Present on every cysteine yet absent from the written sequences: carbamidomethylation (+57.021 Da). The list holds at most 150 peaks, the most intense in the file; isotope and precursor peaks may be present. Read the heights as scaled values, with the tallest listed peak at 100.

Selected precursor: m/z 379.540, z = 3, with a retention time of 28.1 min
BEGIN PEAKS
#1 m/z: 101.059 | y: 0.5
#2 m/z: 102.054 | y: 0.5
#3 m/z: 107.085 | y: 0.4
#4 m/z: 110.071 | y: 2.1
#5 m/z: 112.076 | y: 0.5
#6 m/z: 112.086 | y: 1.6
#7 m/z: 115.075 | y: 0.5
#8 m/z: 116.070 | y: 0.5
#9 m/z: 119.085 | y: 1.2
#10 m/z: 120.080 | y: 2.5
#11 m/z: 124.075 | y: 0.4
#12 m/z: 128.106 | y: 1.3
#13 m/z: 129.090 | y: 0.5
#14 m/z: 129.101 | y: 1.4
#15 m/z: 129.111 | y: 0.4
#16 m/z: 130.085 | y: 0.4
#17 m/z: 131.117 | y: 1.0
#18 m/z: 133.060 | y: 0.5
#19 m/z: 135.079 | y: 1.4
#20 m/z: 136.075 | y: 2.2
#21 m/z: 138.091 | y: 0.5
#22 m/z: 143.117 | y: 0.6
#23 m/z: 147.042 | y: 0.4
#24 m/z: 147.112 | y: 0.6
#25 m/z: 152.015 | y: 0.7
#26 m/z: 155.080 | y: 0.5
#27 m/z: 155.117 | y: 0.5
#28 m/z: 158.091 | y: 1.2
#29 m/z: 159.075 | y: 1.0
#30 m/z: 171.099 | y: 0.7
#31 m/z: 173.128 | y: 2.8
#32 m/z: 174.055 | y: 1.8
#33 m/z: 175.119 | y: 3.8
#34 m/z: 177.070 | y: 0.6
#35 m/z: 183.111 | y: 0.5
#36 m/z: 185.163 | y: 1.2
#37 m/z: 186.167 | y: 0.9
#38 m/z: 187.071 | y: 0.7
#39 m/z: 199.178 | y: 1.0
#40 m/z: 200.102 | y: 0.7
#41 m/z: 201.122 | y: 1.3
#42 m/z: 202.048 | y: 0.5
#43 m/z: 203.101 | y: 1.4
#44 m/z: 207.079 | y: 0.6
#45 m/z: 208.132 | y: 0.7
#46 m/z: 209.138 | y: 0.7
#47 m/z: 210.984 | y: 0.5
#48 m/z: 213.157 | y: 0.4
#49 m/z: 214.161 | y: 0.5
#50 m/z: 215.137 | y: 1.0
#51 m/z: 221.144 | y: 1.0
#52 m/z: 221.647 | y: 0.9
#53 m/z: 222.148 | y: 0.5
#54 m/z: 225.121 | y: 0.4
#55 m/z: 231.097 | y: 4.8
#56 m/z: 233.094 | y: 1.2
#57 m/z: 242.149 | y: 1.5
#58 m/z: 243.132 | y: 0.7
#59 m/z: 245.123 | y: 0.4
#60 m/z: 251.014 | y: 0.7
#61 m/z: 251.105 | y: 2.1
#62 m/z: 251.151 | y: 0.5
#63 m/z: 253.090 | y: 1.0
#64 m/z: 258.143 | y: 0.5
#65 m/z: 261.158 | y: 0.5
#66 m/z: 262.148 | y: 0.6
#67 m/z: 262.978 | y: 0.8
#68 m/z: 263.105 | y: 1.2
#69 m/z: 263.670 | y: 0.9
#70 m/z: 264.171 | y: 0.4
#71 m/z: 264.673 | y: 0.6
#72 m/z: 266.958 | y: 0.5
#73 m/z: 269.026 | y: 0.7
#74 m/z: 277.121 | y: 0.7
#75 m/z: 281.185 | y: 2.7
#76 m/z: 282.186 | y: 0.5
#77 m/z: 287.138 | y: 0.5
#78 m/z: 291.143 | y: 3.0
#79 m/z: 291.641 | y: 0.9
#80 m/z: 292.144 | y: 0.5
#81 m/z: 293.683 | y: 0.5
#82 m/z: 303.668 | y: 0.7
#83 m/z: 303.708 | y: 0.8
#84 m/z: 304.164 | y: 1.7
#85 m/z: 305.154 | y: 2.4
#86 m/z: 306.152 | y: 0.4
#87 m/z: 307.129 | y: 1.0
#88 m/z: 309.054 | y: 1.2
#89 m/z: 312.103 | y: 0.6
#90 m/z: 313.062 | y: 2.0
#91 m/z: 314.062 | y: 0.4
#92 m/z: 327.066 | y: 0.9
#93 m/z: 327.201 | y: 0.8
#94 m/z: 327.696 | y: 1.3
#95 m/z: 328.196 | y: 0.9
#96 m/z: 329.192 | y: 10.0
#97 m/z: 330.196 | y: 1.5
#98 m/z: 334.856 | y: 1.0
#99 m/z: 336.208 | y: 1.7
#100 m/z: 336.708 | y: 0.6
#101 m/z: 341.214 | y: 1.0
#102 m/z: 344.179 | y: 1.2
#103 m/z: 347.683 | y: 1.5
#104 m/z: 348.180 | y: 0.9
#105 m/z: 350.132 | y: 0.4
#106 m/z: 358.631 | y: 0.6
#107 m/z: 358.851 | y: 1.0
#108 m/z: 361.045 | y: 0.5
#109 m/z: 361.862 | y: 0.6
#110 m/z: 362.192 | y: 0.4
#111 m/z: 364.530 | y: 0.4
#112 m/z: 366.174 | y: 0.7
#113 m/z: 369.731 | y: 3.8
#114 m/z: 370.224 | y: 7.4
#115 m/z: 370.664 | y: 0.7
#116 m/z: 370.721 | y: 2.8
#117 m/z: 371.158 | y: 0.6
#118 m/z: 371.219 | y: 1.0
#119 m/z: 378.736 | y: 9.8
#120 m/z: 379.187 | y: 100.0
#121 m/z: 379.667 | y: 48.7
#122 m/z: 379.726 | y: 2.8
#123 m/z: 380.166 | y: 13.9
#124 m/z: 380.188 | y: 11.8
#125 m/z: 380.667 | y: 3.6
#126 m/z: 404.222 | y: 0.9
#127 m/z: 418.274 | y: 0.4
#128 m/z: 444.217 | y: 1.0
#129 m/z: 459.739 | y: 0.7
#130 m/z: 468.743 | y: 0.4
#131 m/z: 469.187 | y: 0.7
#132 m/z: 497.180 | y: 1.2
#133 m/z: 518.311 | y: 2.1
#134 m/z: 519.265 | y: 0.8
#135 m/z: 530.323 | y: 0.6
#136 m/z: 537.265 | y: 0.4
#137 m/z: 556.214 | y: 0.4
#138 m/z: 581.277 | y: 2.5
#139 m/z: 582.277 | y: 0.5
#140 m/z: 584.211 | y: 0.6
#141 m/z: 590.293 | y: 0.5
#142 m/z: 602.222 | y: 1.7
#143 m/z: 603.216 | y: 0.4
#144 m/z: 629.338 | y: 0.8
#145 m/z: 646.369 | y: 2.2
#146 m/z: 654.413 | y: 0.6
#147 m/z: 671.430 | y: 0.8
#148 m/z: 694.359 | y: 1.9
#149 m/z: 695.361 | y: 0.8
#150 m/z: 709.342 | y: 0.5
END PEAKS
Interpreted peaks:
  175.119 y1+
  329.192 y3+
  444.217 y4+
  581.277 y5+
  291.143 y5++
  694.359 y6+
  347.683 y6++
  404.222 y7++
  468.743 y8++
  519.265 y9++
  201.122 b2+
  158.091 y1-NH3+
  459.739 y8-H2O++
  183.111 b2-H2O+
  173.128 a2+
  344.179 int(TEI)
  366.174 int(IHD)
  102.054 immonium E
  110.071 immonium H
  112.086 immonium R-NH3
  291.641 y5++ M+1
  292.144 y5++ M+2
  330.196 y3+ M+1
  582.277 y5+ M+1
  695.361 y6+ M+1
Ranking:
* VTEIIHDPGR 99%
Modified residues: none
Formula: C49H81N15O16
Calculated monoisotopic mass: 1135.5986 Da
Matched intensity: 12%
Cleavages seen: 8 of 9
Precursor neutral mass: 1135.598 Da
Order not shown by the fragments: P8-G9

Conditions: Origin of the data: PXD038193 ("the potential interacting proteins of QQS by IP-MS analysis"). This sample is of Arabidopsis thaliana origin. Experimental condition: material: anthers; time: flower stage 12-15; genotype: wild type; extract: anti-GFP immunoprecipitation. Digest: trypsin. The instrument in this experiment was LTQ; ions were fragmented by HCD.